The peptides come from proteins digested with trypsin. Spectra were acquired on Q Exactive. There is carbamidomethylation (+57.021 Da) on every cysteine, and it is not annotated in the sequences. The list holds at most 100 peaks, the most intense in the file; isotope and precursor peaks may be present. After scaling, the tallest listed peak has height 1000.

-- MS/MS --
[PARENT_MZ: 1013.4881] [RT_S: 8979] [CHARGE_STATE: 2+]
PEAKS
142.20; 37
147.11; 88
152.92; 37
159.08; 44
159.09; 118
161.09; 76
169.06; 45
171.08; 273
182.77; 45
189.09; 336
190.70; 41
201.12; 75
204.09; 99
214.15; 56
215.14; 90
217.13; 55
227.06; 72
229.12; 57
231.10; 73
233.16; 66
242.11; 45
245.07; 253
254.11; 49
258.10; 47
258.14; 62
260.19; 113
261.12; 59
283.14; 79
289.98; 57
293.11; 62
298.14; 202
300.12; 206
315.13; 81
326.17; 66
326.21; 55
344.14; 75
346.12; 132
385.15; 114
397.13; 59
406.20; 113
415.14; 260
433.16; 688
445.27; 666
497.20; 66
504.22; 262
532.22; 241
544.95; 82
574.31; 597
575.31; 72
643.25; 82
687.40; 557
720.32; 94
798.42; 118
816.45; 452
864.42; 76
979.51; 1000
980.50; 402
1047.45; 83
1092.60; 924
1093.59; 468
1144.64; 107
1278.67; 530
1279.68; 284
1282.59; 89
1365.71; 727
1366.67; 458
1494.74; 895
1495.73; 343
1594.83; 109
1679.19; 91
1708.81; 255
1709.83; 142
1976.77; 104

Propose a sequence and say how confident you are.
1) STEDVESWLYEIEGQLK - 0.99

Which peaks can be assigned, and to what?
y1 = 147.11, immonium W = 159.09, a2 = 161.09, b2-H2O = 171.08, b2 = 189.09, internal VE-CO = 201.12, internal ED-H2O = 227.06, internal VE = 229.12, internal TE = 231.10, internal ED = 245.07, y2 = 260.19, internal YE = 293.11, b3-H2O = 300.12, internal EGQ = 315.13, internal EDV = 344.14, internal TED = 346.12, internal LYE = 406.20, b4-H2O = 415.14, b4 = 433.16, y4 = 445.27, b5 = 532.22, y5 = 574.31, b6-H2O = 643.25, y6 = 687.40, y7-H2O = 798.42, y7 = 816.45, y8 = 979.51, y8 isotope = 980.50, b9 = 1047.45, y9 = 1092.60, y10 = 1278.67, y10 isotope = 1279.68, y11 = 1365.71, y12 = 1494.74, y12 isotope = 1495.73, y14 = 1708.81

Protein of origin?
SPTA (MEDL_68691, A0A8S3VPY6), residues 720 to 736.

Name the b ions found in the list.
b2, b4, b5 and b9.